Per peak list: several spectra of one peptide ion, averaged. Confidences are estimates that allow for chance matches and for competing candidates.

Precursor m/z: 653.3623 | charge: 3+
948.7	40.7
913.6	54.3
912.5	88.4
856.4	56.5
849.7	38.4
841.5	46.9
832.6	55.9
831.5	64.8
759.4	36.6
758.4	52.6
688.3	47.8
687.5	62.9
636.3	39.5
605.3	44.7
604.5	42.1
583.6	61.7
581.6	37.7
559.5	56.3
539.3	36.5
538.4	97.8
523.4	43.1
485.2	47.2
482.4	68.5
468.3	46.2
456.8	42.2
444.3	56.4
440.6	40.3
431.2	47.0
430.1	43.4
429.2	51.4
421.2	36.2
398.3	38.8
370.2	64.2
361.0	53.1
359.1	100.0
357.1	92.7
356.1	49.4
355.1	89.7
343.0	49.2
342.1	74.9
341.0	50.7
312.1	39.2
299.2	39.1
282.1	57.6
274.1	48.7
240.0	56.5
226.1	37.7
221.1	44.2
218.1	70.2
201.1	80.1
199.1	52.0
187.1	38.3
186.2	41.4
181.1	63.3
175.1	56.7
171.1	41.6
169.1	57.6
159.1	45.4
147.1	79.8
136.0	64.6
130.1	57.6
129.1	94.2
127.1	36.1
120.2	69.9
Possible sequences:
#1 KGAIPALPTVAT[Phospho]AQDLIAK 0.98
Modified residues: phosphorylation on T12; Formula: C85H149N22O28P; Calculated mass: 1957.0649 Da; Matched intensity: 21%; Cleavages seen: 9 of 18; Taxon: Zea mays; Order not fixed by the main ion series: K1-I4, P5-A6, L7-V10, A11-T12
Assignments: 129.1 -> y1-H2O or b3²⁺; 147.1 -> y1; 218.1 -> y2; 370.2 -> b4; 444.3 -> y4; 538.4 -> b6; 539.3 -> b6 isotope; 559.5 -> y5; 636.3 -> b13²⁺; 687.5 -> y6; 758.4 -> y7; 948.7 -> b10

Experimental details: Sample origin: Zea mays. Fragmentation method: HCD. Expect fragment mass errors of up to 0.5 m/z.